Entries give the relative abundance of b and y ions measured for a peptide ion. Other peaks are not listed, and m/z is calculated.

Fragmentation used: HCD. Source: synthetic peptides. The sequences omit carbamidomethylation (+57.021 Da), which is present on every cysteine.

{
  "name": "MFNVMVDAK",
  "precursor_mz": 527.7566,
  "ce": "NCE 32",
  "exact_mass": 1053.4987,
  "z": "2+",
  "ions": [[147.113, 100, "y1"], [218.150, 460, "y2"], [279.116, 360, "b2"], [333.177, 370, "y3"], [393.159, 320, "b3"], [432.245, 320, "y4"], [492.228, 80, "b4"], [563.286, 659, "y5"], [662.354, 360, "y6"], [776.397, 999, "y7"], [923.466, 400, "y8"]]
}

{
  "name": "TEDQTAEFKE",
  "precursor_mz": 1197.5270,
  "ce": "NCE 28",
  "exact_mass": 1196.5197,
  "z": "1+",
  "ions": [[231.098, 220, "b2"], [346.124, 230, "b3"], [423.224, 559, "y3"], [474.183, 460, "b4"], [552.266, 699, "y4"], [575.231, 509, "b5"], [623.304, 759, "y5"], [646.268, 579, "b6"], [724.351, 509, "y6"], [775.310, 999, "b7"], [852.410, 539, "y7"], [922.379, 559, "b8"], [967.437, 470, "y8"], [1050.474, 150, "b9"], [1096.479, 50, "y9"]]
}

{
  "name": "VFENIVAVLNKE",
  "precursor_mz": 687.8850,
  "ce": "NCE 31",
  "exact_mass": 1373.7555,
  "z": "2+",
  "ions": [[148.060, 170, "y1"], [247.144, 749, "b2"], [276.155, 340, "y2"], [376.187, 210, "b3"], [390.198, 480, "y3"], [490.230, 310, "b4"], [503.282, 589, "y4"], [602.351, 370, "y5"], [603.314, 320, "b5"], [638.351, 40, "y11^2"], [673.388, 709, "y6"], [702.382, 80, "b6"], [772.456, 999, "y7"], [872.488, 50, "b8"], [885.540, 180, "y8"], [985.572, 20, "b9"], [999.583, 340, "y9"], [1128.626, 509, "y10"], [1275.694, 110, "y11"]]
}

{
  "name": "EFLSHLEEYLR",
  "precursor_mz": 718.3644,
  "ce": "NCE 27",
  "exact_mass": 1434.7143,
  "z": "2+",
  "ions": [[175.119, 40, "y1"], [277.118, 130, "b2"], [288.203, 10, "y2"], [390.202, 30, "b3"], [451.266, 40, "y3"], [477.234, 20, "b4"], [480.251, 100, "y7^2"], [523.767, 170, "y8^2"], [580.309, 210, "y4"], [614.293, 40, "b5"], [653.843, 70, "y10^2"], [709.352, 999, "y5"], [727.377, 40, "b6"], [822.436, 180, "y6"], [856.420, 20, "b7"], [959.495, 130, "y7"], [985.463, 20, "b8"], [1046.526, 190, "y8"], [1148.526, 10, "b9"], [1159.611, 60, "y9"], [1261.610, 20, "b10"]]
}

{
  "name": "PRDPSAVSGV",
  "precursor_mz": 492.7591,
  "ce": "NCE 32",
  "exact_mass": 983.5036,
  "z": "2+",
  "ions": [[118.086, 290, "y1"], [175.108, 320, "y2"], [262.140, 200, "y3"], [312.659, 60, "b6^2"], [369.188, 60, "b3"], [434.220, 509, "b9^2"], [553.273, 170, "b5"], [624.310, 999, "b6"], [723.378, 569, "b7"], [810.410, 160, "b8"], [867.432, 200, "b9"]]
}

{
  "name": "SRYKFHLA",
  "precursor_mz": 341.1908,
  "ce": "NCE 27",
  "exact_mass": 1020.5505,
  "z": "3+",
  "ions": [[203.139, 50, "y2"], [244.140, 120, "b2"], [340.198, 40, "y3"], [407.204, 40, "b3"], [410.217, 999, "b6^2"], [466.759, 30, "b7^2"], [467.767, 20, "y7^2"], [487.266, 20, "y4"], [535.299, 40, "b4"], [682.367, 20, "b5"]]
}

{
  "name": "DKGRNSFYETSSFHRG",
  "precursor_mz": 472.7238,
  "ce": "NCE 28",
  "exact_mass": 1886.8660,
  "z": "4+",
  "ions": [[185.103, 95, "y3^2"], [232.140, 95, "y2"], [244.129, 48, "b2"], [258.638, 262, "y4^2"], [302.154, 262, "y5^2"], [345.670, 214, "y6^2"], [361.833, 48, "y9^3"], [369.199, 690, "y3"], [396.193, 214, "y7^2"], [403.201, 143, "b7^2"], [457.252, 71, "b4"], [460.715, 119, "y8^2"], [484.733, 285, "b8^2"], [516.268, 500, "y4"], [542.246, 333, "y9^2"], [548.922, 547, "y14^3"], [549.254, 999, "b9^2"], [591.620, 71, "y15^3"], [599.778, 262, "b10^2"], [603.300, 571, "y5"], [643.294, 95, "b11^2"], [686.810, 71, "b12^2"], [690.332, 357, "y6"], [791.379, 119, "y7"], [805.395, 71, "b7"]]
}